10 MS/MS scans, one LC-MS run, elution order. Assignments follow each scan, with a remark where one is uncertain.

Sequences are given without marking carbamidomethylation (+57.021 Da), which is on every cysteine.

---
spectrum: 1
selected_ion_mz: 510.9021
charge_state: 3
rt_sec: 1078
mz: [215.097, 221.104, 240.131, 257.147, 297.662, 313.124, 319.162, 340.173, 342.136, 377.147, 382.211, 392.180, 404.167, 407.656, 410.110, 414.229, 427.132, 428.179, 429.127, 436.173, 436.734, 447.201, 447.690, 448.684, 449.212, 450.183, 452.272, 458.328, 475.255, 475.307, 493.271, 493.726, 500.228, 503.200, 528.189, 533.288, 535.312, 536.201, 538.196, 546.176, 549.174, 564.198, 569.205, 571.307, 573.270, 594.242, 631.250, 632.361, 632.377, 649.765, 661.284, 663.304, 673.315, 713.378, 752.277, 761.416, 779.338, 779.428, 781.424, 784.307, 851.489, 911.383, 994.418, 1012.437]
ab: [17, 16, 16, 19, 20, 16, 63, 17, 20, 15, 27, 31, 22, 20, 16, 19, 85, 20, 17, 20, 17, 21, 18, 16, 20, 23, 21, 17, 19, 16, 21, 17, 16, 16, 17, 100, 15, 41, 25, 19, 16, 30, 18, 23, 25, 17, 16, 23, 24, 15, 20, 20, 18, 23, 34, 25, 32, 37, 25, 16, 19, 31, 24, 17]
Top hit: STCEHHFVTIDGK
Posterior probability: 0.45
Other possibilities: none close
Interpreted peaks: {"319.16": "y3", "533.29": "y5", "632.36": "y6", "779.43": "y7", "752.28": "b6", "450.18": "b7++", "414.23": "y4-H2O", "761.42": "y7-H2O", "663.30": "y11-NH3++", "404.17": "int EHH", "528.19": "int TCEH", "564.20": "int CEHH"}

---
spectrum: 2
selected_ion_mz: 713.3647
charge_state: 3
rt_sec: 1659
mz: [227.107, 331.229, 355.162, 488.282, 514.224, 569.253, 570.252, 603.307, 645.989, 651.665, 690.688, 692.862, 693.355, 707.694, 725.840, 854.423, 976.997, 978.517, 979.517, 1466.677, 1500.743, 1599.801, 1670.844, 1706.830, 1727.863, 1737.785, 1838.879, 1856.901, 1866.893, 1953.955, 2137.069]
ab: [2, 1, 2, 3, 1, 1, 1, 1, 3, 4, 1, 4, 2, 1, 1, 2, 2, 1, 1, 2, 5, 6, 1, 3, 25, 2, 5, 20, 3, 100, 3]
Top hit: AIPEGAVDNGQLRDVN(deam)EAIR
Posterior probability: 0.80
Other possibilities: AIPEGAVDN(deam)GQLRDVNEAIR, 0.10
The doubt is over which residue is modified.
Protein match: Ketol-acid reductoisomerase (NADP(+)) (ilvC, P05793); Residues: 447-466
Interpreted peaks under the best match: {"488.28": "y4", "603.31": "y5", "693.36": "y12++", "1500.74": "y13", "1599.80": "y14", "1670.84": "y15", "1727.86": "y16", "1856.90": "y17", "1953.96": "y18", "1838.88": "y17-H2O", "707.69": "precursor-NH3+++", "355.16": "int PEGA", "569.25": "int PEGAVD"}

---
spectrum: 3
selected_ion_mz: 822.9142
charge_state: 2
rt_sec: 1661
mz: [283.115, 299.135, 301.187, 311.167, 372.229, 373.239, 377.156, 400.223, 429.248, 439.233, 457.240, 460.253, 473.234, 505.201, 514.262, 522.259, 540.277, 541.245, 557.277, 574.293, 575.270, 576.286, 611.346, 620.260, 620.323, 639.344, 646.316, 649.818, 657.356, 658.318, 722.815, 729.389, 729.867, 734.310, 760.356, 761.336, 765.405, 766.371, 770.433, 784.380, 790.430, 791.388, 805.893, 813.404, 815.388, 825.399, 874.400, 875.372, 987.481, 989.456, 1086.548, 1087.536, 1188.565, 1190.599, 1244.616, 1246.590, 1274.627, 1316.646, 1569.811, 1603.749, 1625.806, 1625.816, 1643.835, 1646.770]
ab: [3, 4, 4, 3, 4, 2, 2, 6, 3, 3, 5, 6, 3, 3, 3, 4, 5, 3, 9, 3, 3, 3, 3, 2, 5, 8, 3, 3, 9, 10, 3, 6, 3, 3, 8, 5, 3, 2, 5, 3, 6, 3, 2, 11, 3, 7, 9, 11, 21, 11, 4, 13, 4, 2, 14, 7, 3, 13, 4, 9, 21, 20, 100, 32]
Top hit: SGALAGTVLNDANNQAK with an M+1 precursor
Posterior probability: 0.85
Other possibilities: none close
Molecular formula: C67H114N22O26; Cleavages seen: 8 of 16; Protein match: D-galactose/methyl-galactoside binding periplasmic protein MglB (mglB, P0AEE5); Residues: 270-286; Order not shown by the fragments: S1-A5, D11-A12, N14-K17
Interpreted peaks: {"460.25": "y4", "574.29": "y5", "760.36": "y7", "874.40": "y8", "987.48": "y9", "1086.55": "y10", "1244.62": "y12", "400.22": "b5", "457.24": "b6", "657.36": "b8", "770.43": "b9", "557.28": "y5-NH3", "649.82": "y13-NH3++", "311.17": "b4-H2O", "439.23": "b6-H2O", "540.28": "b7-H2O", "639.34": "b8-H2O", "813.40": "precursor-H2O++", "1643.84": "precursor"}

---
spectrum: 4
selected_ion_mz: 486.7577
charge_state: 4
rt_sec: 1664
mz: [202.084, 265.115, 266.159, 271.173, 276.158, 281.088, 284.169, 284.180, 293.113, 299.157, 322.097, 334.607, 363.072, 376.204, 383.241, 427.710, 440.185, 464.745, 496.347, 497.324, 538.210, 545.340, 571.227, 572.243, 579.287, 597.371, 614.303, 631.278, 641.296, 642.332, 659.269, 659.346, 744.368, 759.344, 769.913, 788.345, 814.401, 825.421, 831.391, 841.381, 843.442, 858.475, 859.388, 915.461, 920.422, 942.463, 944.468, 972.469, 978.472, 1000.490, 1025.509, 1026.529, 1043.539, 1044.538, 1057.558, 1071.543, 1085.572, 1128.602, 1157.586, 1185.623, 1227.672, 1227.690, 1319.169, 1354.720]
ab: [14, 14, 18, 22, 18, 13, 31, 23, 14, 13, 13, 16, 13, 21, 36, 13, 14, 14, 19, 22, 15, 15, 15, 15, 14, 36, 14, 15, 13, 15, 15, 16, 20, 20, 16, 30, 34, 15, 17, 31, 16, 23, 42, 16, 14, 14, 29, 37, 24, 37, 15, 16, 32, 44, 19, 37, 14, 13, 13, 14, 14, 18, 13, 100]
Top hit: IEYAIANDRDSVTLVHK
Posterior probability: 0.80
Other possibilities: none close
Interpreted peaks: {"284.17": "y2", "383.24": "y3", "597.37": "y5", "642.33": "y11++", "1354.72": "y12", "769.91": "y14++", "266.16": "y2-H2O"}

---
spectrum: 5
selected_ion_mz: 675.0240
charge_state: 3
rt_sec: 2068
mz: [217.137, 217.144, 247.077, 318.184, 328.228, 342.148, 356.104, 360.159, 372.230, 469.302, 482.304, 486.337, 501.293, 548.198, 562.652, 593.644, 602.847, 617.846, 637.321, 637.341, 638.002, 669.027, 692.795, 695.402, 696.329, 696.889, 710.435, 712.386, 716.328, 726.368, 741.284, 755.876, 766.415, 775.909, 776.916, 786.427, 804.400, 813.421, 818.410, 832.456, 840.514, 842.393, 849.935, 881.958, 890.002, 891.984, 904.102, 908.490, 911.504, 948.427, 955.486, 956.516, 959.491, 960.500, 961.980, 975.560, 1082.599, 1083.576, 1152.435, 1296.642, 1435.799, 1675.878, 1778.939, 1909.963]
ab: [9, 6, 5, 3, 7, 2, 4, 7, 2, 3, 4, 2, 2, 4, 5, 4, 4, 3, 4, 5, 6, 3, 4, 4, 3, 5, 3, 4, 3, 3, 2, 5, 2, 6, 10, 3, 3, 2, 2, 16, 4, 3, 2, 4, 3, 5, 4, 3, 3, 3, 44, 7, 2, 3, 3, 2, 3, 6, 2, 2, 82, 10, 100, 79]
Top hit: LMDIDPTRLEESHIVVR
Posterior probability: 0.90
Other possibilities: none close
Molecular formula: C87H147N25O28S; Cleavages seen: 7 of 16; Protein match: Alpha-galactosidase (melA, P06720); Residues: 38-54; Order not shown by the fragments: P6-E11, S12-H13, I14-R17
Interpreted peaks: {"486.34": "y4", "710.44": "y6", "1435.80": "y12", "775.91": "y13++", "832.46": "y14++", "1778.94": "y15", "593.64": "y15+++", "1909.96": "y16", "955.49": "y16++", "360.16": "b3", "342.15": "b3-H2O", "217.14": "a2", "669.03": "precursor-H2O+++"}

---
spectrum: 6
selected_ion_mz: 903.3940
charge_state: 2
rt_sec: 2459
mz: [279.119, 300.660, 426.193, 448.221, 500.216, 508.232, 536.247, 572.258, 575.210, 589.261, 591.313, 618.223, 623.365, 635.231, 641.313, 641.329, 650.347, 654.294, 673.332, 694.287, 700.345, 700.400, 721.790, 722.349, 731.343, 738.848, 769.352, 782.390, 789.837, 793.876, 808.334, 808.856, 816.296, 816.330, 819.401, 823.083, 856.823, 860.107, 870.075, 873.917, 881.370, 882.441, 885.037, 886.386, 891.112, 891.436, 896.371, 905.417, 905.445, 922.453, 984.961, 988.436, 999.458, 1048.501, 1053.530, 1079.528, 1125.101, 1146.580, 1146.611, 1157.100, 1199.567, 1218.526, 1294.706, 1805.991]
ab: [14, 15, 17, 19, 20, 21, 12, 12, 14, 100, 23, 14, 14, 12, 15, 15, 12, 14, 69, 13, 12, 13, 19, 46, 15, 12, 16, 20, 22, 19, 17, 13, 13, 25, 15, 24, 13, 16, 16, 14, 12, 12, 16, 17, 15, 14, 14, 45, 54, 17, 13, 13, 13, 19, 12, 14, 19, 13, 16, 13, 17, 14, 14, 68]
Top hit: VNVAGMTPDNM(ox)APLCEA
Posterior probability: 0.60
Other possibilities: none close
Interpreted peaks: {"589.26": "y5", "673.33": "b7", "999.46": "b10"}

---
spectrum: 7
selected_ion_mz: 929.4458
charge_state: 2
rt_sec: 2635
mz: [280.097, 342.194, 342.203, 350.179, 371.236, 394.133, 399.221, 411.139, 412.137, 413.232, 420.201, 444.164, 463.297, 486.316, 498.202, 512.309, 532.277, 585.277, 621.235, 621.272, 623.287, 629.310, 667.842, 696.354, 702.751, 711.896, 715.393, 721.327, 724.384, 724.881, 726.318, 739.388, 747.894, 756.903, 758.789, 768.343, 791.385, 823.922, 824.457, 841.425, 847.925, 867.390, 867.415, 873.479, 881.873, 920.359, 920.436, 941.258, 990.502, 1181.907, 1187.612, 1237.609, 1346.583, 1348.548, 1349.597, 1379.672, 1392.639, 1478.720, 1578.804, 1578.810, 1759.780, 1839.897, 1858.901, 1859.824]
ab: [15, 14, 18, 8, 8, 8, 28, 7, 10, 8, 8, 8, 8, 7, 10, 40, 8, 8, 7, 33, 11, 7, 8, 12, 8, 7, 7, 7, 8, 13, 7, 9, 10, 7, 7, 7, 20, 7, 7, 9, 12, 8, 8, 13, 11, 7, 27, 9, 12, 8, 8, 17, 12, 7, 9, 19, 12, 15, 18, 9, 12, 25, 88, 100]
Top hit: ILDAVPAGHDFTPLMTC
Posterior probability: 0.90
Other possibilities: none close
Molecular formula: C82H128N20O25S2; Cleavages seen: 6 of 16; Protein match: Dihydroorotase (pyrC, P05020); Residues: 63-79; Order not shown by the fragments: I1-D3, A4-V5, P6-T12, T16-C17
Interpreted peaks: {"280.10": "y2", "411.14": "y3", "621.27": "y5", "1346.58": "y12", "342.20": "b3", "512.31": "b5", "1237.61": "b12", "667.84": "b13++", "724.38": "b14++", "1578.80": "b15", "920.44": "precursor-H2O++", "724.88": "b14++ M+1"}

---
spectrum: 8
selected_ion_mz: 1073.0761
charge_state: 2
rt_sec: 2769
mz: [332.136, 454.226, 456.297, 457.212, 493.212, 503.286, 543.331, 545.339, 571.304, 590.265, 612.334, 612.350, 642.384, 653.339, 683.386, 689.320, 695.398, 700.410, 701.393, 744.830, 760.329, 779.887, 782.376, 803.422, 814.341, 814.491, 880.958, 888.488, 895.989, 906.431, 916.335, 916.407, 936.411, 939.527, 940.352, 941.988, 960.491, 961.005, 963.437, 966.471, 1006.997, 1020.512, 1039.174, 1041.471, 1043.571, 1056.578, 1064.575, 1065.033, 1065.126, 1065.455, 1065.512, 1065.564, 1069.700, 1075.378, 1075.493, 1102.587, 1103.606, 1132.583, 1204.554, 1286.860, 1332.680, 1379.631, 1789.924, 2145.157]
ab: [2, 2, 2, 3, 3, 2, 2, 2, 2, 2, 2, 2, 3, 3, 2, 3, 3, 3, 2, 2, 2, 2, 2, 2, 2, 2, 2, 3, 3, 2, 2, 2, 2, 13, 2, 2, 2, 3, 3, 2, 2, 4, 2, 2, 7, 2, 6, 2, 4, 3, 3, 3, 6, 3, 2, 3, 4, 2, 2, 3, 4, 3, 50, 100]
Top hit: LIQPTFITEYPAEVSPLAR
Posterior probability: 0.80
Other possibilities: none close
Interpreted peaks: {"456.30": "y4", "543.33": "y5", "642.38": "y6", "939.53": "y9", "1102.59": "y10", "1332.68": "y12", "700.41": "b6", "1043.57": "b9", "683.39": "b6-NH3", "1064.58": "precursor-NH3++", "2145.16": "precursor"}

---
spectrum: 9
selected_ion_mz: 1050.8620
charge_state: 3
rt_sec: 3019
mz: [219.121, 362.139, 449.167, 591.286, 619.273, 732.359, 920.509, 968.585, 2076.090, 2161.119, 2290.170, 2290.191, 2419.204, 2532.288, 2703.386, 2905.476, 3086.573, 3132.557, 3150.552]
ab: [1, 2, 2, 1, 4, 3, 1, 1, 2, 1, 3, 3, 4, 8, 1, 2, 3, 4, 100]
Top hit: M(ox)VDSGIIEESAYYESLHELPLIANTIAR
Posterior probability: 0.90
Other possibilities: none close
Molecular formula: C139H220N34O47S; Cleavages seen: 8 of 27; Protein match: Ketol-acid reductoisomerase (NADP(+)) (ilvC, P58256); Residues: 376-403; Order not shown by the fragments: M1-D3, G5-I6, S10-Y12, Y13-L19, P20-R28
Interpreted peaks: {"968.59": "y9", "920.51": "y16++", "2161.12": "y19", "2290.17": "y20", "2419.20": "y21", "2532.29": "y22", "362.14": "b3", "449.17": "b4", "619.27": "b6", "732.36": "b7", "3150.55": "precursor"}

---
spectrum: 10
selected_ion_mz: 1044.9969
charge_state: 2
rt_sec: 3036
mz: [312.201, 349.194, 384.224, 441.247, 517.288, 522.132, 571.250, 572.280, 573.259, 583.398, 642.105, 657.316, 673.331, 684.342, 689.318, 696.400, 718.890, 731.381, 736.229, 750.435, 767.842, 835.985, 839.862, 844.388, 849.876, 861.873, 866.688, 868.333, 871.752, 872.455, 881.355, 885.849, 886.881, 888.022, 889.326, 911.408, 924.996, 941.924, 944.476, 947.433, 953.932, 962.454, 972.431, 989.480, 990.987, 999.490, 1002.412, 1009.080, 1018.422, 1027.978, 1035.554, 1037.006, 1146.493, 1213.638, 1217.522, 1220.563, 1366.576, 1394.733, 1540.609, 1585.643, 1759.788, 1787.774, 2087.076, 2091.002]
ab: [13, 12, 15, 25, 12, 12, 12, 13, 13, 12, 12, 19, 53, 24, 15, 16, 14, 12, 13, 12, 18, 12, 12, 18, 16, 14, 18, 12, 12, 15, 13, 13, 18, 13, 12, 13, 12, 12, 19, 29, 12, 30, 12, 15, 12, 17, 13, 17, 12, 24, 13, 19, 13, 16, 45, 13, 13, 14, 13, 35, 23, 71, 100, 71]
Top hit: VNVAGMTPDNM(ox)APLCEAIVA
Posterior probability: 0.65
Other possibilities: VNVAGM(ox)TPDNMAPLCEAIVA, 0.05
The doubt is over which residue is modified.
Interpreted peaks under the best match: {"872.46": "y8", "384.22": "b4", "441.25": "b5", "572.28": "b6", "673.33": "b7", "1146.49": "b11", "1217.52": "b12", "1787.77": "b17", "1759.79": "y17-NH3", "571.25": "int PLCEA", "684.34": "int PLCEAI"}

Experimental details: Species listed for the study: Saccharomyces cerevisiae and Escherichia coli str. K-12 substr. W3110. Sample details: extract: newly synthesised protein eluate (amino acid-blocked streptavidin beads). The digesting enzyme was trypsin. The peptides were measured on Bruker Daltonics timsTOF series.